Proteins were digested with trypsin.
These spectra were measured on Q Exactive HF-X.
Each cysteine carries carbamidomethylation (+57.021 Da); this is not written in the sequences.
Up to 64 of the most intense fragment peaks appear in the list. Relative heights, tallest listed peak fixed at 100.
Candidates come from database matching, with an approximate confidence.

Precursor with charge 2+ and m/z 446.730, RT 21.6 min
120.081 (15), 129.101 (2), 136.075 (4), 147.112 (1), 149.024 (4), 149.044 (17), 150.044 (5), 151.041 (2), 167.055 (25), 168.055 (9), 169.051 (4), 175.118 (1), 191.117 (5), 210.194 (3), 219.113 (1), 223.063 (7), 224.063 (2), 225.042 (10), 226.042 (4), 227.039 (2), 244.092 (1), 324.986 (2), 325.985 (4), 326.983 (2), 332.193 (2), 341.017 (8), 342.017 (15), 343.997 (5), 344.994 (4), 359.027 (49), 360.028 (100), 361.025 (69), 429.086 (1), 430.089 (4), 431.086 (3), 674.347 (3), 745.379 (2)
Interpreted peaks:
147.11,y1 +K
332.19,y3 +NA
674.35,y6 +DQV
745.38,y7 +A
219.11,b2 +FA
129.10,y1-H2O
191.12,a2
120.08,immonium F
Ranked matches:
1. FADQVNAK | probable, 90%
Modifications: none
Matched intensity: 8%
Cleavages seen: 4 of 7
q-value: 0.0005
Residues whose order the peaks leave open: D3-V5, N6-A7